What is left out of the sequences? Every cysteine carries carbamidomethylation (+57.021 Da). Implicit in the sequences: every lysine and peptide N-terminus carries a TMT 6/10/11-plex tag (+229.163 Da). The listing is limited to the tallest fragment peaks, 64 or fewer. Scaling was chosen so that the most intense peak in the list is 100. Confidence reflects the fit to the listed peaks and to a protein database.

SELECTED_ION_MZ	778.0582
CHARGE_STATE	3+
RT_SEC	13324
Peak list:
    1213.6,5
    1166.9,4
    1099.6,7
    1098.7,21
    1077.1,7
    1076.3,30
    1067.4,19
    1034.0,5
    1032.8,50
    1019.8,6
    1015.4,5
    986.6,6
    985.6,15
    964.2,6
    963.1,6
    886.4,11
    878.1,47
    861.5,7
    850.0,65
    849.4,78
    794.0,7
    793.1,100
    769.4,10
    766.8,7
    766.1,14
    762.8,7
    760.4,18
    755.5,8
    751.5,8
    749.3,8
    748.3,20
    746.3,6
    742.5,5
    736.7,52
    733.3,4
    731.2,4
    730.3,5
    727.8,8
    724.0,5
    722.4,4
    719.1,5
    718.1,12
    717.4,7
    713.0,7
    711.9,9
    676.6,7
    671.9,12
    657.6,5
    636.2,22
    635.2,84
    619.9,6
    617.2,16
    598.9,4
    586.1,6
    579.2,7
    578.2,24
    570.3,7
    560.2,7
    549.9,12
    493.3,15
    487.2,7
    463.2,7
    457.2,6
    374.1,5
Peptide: QVLGQMVIDEELLGDGHSY
Confidence in the match: 0.99
Formula: C99[13C]4H163N24[15N]O34S
Error: -3.9 ppm
Bonds covered: 15 of 18
Source protein: Proteasome subunit beta type-4 (Psmb4, G3V8U9)
Species: Rattus norvegicus
Neutral mass: 2331.153 Da
Order not fixed by the main ion series: Q1-V2, L3-Q5
Peak annotations:
m/z 463.2: y4+
m/z 578.2: y5+
m/z 635.2: y6+
m/z 748.3: y7+
m/z 861.5: y8+
m/z 724.0: y13++
m/z 457.2: b2+
m/z 755.5: b5+
m/z 886.4: b6+
m/z 985.6: b7+
m/z 493.3: b7++
m/z 1098.7: b8+
m/z 549.9: b8++
m/z 1213.6: b9+
m/z 671.9: b10++
m/z 736.7: b11++
m/z 793.1: b12++
m/z 849.4: b13++
m/z 878.1: b14++
m/z 964.2: b16++
m/z 1032.8: b17++
m/z 1076.3: b18++
m/z 617.2: y6-H2O+
m/z 579.2: y5+ isotope
m/z 636.2: y6+ isotope
m/z 749.3: y7+ isotope
m/z 986.6: b7+ isotope
m/z 1099.6: b8+ isotope

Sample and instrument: The sample comes from Rattus norvegicus. Sample details: strain: Han Wistar (RjHan:WI); time: 12 weeks on diet; diet: CDAA and CSAA animals mixed in one TMT plex. Digestion: trypsin. MS2 spectra: CID, acquired on Orbitrap Fusion Lumos. The fragment scans are low resolution (about ±0.5 m/z).